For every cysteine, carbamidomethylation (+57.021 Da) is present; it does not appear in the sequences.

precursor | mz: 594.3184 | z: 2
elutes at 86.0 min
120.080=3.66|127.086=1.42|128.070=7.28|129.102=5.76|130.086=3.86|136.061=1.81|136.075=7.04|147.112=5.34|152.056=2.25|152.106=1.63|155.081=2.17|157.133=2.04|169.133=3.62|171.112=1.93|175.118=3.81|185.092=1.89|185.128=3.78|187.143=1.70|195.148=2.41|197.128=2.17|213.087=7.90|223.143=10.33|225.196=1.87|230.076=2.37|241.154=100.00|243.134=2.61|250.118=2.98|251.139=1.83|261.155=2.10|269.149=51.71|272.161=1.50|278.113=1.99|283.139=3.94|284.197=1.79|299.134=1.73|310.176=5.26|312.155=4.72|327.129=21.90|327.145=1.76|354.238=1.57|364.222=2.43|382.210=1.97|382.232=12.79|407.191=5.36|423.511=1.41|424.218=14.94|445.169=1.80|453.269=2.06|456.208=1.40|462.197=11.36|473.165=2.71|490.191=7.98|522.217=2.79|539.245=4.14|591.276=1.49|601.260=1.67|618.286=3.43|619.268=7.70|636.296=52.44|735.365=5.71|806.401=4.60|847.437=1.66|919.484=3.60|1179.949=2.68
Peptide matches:
1) [+26.0157]-ELLAVPDNYK	good
Modified residues: an acetaldehyde adduct on the N-terminus
Calculated monoisotopic mass: 1186.6234 Da
Cleavages seen: 8 of 9
Source protein: Phosphoserine aminotransferase (PSAT1, Q9Y617)
Protein positions: 62-71
Neutral mass: 1186.622 Da
Interpreted peaks: 241.154 = a2; 636.296 = y5; 269.149 = b2; 327.129 = internal PDN; 424.218 = y3; 382.232 = b3; 490.191 = internal PDNY; 213.087 = internal PD; 619.268 = y5-NH3; 128.070 = a1; 136.075 = imm. Y; 129.102 = y1-H2O; 735.365 = y6; 407.191 = y3-NH3; 147.112 = y1; 310.176 = y2; 312.155 = internal VPD; 806.401 = y7; 539.245 = y4; 130.086 = y1-NH3; 185.128 = internal LA; 169.133 = internal VP-CO; 919.484 = y8; 618.286 = y5-H2O; 250.118 = internal NY-CO; 522.217 = y4-NH3; 364.222 = b3-H2O; 230.076 = internal DN; 197.128 = internal VP; 453.269 = b4; 157.133 = internal LA-CO; 278.113 = internal NY; 171.112 = internal AV; 185.092 = internal PD-CO; 251.139 = b2-H2O; 284.197 = internal LAV; 354.238 = a3

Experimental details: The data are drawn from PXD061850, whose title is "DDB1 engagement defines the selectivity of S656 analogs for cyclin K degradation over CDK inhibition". Sample species: Homo sapiens. The study characterises S656, a molecular glue degrader that drives CRL4-dependent degradation of cyclin K, found in a phenotypic screen of primary acute myeloid leukemia specimens. Whole-proteome mass spectrometry compared OCI-AML5 cells treated for 5 hours with 8 µM S656 or DMSO vehicle in biological triplicate. Experimental condition: strain: OCI-AML5; material: cells. Proteolytic enzyme: trypsin. Instrument = Q Exactive HF; fragmentation = HCD.